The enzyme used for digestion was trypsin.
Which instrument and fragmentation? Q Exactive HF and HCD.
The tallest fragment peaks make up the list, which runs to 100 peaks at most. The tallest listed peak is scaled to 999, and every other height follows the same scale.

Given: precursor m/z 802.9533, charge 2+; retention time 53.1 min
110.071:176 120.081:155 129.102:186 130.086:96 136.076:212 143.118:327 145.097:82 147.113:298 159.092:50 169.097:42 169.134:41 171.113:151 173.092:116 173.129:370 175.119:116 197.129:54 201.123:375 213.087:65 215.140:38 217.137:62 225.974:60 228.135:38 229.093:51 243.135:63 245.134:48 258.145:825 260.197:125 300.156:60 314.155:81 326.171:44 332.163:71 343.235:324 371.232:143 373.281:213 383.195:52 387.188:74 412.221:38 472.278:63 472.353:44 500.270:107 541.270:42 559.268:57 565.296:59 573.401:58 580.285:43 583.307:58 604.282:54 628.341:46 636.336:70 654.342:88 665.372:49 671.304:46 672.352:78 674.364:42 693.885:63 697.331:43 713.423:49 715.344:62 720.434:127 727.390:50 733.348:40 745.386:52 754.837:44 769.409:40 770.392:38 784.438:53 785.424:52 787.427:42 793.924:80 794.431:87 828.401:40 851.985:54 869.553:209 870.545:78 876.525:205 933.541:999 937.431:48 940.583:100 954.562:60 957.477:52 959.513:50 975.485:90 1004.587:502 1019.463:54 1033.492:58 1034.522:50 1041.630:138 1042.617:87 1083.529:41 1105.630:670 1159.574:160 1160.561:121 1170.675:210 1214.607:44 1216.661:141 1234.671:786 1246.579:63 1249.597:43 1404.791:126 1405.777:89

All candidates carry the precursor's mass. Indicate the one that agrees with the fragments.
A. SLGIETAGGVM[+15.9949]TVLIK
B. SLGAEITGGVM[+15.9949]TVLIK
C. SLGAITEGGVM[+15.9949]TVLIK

Candidate A: SLGIETAGGVM[+15.9949]TVLIK. Match counts for b and y ions: 17 for A, 12 for B and 12 for C.

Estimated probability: 0.99
Identified fragments: y1-H2O 129.102 | y1-NH3 130.086 | int. LG-CO 143.118 | int. TA-CO 145.097 | y1 147.113 | int. LG 171.113 | int. TA 173.092 | a2 173.129 | b2 201.123 | int. IE-CO 215.140 | int. IE 243.135 | b3 258.145 | y2 260.197 | int. GIE 300.156 | a4 343.235 | b4 371.232 | y3 373.281 | a5 472.278 | y4 472.353 | b5 500.270 | y5 573.401 | b6-H2O 583.307 | b7-H2O 654.342 | y13-H2O++ 665.372 | b7 672.352 | y14-H2O++ 693.885 | y6 720.434 | precursor-NH3++ 794.431 | y8 876.525 | y9 933.541 | y10-CH4SO 940.583 | y10 1004.587 | y11-CH4SO 1041.630 | y11 1105.630 | y12-CH4SO 1170.675 | b13-H2O 1214.607 | y12-H2O 1216.661 | y12 1234.671 | y14 1404.791